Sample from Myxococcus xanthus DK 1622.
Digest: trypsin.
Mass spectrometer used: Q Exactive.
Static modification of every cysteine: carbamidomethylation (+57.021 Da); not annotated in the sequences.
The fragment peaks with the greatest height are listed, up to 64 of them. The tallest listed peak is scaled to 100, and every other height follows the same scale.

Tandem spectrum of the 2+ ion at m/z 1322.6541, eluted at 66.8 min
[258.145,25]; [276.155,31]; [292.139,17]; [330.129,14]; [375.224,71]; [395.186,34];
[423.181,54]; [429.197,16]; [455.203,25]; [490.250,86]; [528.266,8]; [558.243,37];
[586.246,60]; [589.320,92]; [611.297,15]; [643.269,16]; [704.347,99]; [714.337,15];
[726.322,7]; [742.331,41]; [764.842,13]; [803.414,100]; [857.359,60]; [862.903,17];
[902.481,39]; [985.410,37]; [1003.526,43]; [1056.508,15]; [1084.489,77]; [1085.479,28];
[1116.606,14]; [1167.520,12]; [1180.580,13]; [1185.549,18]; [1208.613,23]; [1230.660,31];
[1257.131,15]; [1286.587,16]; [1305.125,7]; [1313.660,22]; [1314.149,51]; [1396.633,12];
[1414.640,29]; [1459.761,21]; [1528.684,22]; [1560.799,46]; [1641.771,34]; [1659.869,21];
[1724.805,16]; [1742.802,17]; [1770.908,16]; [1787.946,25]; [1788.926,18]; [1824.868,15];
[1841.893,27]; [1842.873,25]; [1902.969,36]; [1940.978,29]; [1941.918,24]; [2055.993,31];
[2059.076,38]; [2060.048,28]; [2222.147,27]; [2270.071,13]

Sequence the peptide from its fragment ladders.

The neutral mass of the precursor (m/z 1322.6541, 2+) is 2643.294 Da.

The y series goes from the C-terminus, and its starting value is water plus a proton (19.018):
y2 276.155: +257.137 = possibly E + K, or R + T (order not shown)
y3 375.224: +99.069 = V
y4 490.250: +115.026 = D
y5 589.320: +99.070 = V
y6 704.347: +115.027 = D
y7 803.414: +99.067 = V
y8 902.481: +99.067 = V
y9 1003.526: +101.045 = T
y10 1116.606: +113.080 = L/I
y11 1230.660: +114.054 = N
y13 1459.761: +229.101 = possibly Q + T (order not shown)
y14 1560.799: +101.038 = T
y15 1659.869: +99.070 = V
y16 1787.946: +128.077 = Q
y17 1902.969: +115.023 = D
y? 2059.076: +156.107 = possibly R, or G + V (order not shown)
y? 2222.147: +163.071 = Y
Last y -> MH+ (whole peptide): 422.15 = a stretch that the mass alone does not identify

Start at 1.007 (a proton) and follow the b series from the N-terminus:
b? 423.181: +422.174 = a stretch that the mass alone does not identify
b? 586.246: +163.065 = Y
b? 643.269: +57.023 = G
b? 742.331: +99.062 = V
b? 857.359: +115.028 = D
b? 985.410: +128.051 = Q
b? 1084.489: +99.079 = V
b? 1185.549: +101.060 = T
b? 1286.587: +101.038 = T
b? 1414.640: +128.053 = Q
b? 1528.684: +114.044 = N
b? 1641.771: +113.087 = L/I
b? 1742.802: +101.031 = T
b? 2270.071: +527.269 = a stretch that the mass alone does not identify
How far from the last b ion to MH+ minus water? 356.22 = a stretch that the mass alone does not identify

Result: [422.174 Da]YGVDQVTTQNLTVVDVDV[257.137 Da], incomplete where a mass is shown. Mass does not tell L from I, so L stands for either.

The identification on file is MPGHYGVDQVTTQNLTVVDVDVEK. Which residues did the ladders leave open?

MPGH weighs 422.174, for the gap of 422.174.
EK weighs 257.138, for the gap of 257.137.
Whole peptide: calculated 2643.285 Da, measured 2643.294.

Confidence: 99%
Peak annotations:
m/z 803.41: y7
m/z 704.35: y6
m/z 589.32: y5
m/z 490.25: y4
m/z 1084.49: b10
m/z 375.22: y3
m/z 857.36: b8
m/z 586.25: b5
m/z 423.18: b4
m/z 1314.15: precursor-NH3 2+
m/z 1560.80: y14
m/z 1003.53: y9
m/z 742.33: b7
m/z 902.48: y8
m/z 2059.08: y19
m/z 985.41: b9
m/z 1902.97: y17
m/z 395.19: a4
m/z 1641.77: b15
m/z 2055.99: b19
m/z 1230.66: y11
m/z 276.16: y2
m/z 1940.98: b18
m/z 1414.64: b13
m/z 2222.15: y20
m/z 1841.89: b17
m/z 258.15: y2-H2O
m/z 455.20: int PGHY
m/z 1787.95: y16
m/z 1208.61: y22 2+
m/z 1528.68: b14
m/z 1313.66: precursor-H2O 2+
m/z 1659.87: y15
m/z 1459.76: y13
m/z 1185.55: b11
m/z 292.14: int PGH
m/z 862.90: b16-H2O 2+
m/z 1742.80: b16
m/z 429.20: int VDVD
m/z 1770.91: y16-NH3
m/z 1724.81: b16-H2O
m/z 1286.59: b12
m/z 643.27: b6
m/z 1257.13: y23 2+
m/z 714.34: a7
m/z 1824.87: b17-NH3
m/z 611.30: int PGHYGV
m/z 330.13: int DVD
m/z 1116.61: y10
m/z 764.84: b14 2+
m/z 2270.07: b21
m/z 1396.63: b13-H2O
m/z 1167.52: b11-H2O